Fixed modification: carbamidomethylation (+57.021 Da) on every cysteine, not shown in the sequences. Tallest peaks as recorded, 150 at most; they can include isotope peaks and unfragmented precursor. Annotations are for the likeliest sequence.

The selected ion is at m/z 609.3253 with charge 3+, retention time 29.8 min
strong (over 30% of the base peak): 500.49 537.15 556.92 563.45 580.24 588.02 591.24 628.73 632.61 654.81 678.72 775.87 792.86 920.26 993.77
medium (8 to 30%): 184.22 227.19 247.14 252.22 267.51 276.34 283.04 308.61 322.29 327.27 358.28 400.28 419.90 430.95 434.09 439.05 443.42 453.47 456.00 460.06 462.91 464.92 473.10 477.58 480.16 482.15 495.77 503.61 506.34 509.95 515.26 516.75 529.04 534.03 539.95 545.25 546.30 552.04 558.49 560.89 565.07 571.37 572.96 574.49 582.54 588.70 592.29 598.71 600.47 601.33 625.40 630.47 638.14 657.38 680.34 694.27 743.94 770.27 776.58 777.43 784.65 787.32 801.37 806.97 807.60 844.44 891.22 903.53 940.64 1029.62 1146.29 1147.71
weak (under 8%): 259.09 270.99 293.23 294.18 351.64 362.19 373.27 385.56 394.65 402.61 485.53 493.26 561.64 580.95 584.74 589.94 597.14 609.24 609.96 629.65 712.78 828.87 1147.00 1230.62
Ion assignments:
y2 +FR: 322.29
y4 +IQ: 563.45
y7 +LED: 920.26
y10++ +KPE: 638.14
y11++ +I: 694.27
y12++ +Y: 775.87
b3 +M(+15.99)KY: 439.05
b5 +IK: 680.34
b6 +P: 777.43
b10++: 632.61
b2-NH3: 259.09
Candidate: M(+15.99)KYIKPELEDIQFR
Confidence: 0.99
Molecular formula: C83H132N20O24S
Calculated mass: 1824.9444 Da
Mass error: +5.3 ppm
Explained intensity: 14%
Cleavages seen: 8 of 13
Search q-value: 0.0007
From protein: Membrane protein insertase YidC (yidC, A0A2T5ILF0)
Residues: 93-106

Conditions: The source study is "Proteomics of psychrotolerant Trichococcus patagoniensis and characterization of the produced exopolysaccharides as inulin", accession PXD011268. Sample from Trichococcus patagoniensis. Sample conditions: strain: DSM 18806T; material: cells; treatment: growth at 0 °C; extract: French press lysate, in-gel tryptic digest; fraction: gel slice d. Protease for the digest: trypsin. The instrument was LTQ Orbitrap, and the fragmentation method was CID. Low-resolution MS/MS; allow 0.5 m/z on fragment masses.